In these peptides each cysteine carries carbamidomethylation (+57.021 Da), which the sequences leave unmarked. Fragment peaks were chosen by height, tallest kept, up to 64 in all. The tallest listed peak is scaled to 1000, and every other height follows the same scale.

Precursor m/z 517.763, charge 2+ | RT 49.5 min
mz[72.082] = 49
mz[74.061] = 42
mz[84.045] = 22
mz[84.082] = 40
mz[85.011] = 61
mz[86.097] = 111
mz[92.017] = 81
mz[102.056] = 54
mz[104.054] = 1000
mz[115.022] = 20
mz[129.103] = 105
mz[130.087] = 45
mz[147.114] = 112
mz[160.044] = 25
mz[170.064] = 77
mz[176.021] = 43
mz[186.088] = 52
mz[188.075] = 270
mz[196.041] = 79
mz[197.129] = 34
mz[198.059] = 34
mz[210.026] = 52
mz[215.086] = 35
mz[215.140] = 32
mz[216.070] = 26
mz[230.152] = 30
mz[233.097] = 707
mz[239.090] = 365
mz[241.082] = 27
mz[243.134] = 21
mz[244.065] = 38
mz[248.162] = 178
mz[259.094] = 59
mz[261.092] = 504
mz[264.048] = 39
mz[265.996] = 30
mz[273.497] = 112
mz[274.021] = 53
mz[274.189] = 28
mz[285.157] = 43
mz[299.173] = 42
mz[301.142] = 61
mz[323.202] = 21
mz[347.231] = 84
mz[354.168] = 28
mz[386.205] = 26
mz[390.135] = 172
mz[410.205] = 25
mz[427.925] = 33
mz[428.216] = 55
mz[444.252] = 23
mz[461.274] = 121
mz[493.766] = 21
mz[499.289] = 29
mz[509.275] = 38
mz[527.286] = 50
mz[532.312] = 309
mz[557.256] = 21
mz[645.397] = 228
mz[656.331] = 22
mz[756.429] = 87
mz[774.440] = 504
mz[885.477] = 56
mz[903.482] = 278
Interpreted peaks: y1 = 147.114, y2 = 248.162, y3 = 347.231, y4 = 461.274, y5 = 532.312, y6 = 645.397, y6 2+ = 323.202, y7 = 774.440, y8 = 903.482, b2 = 261.092, b3 = 390.135, y1-H2O = 129.103, y1-NH3 = 130.087, y2-H2O = 230.152, y4-NH3 = 444.252, y7-H2O = 756.429, y8-H2O = 885.477, a2 = 233.097, internal AN = 186.088, internal EI-CO = 215.140, internal EE-H2O = 241.082, internal EI = 243.134, internal EE = 259.094, internal ANV = 285.157, internal IAN = 299.173, internal ANVT = 386.205, internal EIAN = 428.216, imm V = 72.082, imm T = 74.061, imm E-H2O = 84.045, imm K-NH3 = 84.082, imm L/I = 86.097, imm E = 102.056, imm M = 104.054
Peptide: MEEIANVTK (very high, 99%)
Monoisotopic mass: 1033.5114 Da | Neutral mass: 1033.511 Da | Order not shown by the fragments: none

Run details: Peptides were produced with trypsin as the protease. Recorded on Q Exactive.